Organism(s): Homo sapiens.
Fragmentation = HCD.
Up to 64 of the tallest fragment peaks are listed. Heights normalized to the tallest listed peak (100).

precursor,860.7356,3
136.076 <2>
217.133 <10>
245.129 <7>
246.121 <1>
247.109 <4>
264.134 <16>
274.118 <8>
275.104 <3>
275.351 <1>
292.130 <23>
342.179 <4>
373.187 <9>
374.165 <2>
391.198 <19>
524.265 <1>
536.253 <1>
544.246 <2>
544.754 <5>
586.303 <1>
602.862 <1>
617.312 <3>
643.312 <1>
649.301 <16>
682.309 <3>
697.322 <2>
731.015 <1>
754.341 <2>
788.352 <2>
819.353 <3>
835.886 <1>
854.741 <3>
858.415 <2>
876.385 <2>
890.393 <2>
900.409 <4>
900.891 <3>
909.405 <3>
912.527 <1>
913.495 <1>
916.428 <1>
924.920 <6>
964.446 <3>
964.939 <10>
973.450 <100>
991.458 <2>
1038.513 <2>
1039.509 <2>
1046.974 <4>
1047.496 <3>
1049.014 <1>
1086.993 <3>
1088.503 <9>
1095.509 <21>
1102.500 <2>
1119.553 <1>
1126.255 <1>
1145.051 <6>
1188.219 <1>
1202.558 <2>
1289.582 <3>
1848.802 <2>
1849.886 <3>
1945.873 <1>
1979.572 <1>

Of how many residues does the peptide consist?
It contains 22 residues.

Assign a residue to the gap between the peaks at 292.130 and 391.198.
Measured gap 99.068 versus residue mass 99.068: a match to valine (V).

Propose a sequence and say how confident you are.
QYVPFPPFSDISNPTAHENYEK (99%)

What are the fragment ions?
{"973.450": "y17 2+", "292.130": "b2", "1095.509": "y19 2+", "391.198": "b3", "264.134": "a2", "217.133": "PF-CO internal", "964.939": "y17-NH3 2+", "1088.503": "y9", "373.187": "b3-H2O", "274.118": "b2-H2O", "245.129": "PF internal", "1145.051": "y20 2+", "924.920": "y16 2+", "544.754": "y9 2+", "1046.974": "y18 2+", "342.179": "PFP internal", "964.446": "y17-H2O 2+", "819.353": "y6", "1289.582": "y11", "1086.993": "y19-NH3 2+", "682.309": "y5", "854.741": "parent-H2O 3+", "275.104": "b2-NH3", "617.312": "b5-H2O", "374.165": "b3-NH3", "1202.558": "y10", "890.393": "y7", "136.076": "Y immonium", "991.458": "y8", "876.385": "y15 2+", "1945.873": "y17", "586.303": "PFPPF internal", "916.428": "y16-NH3 2+"}

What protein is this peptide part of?
Alpha-S1-casein (CSN1S1, P47710), residues 157 to 178.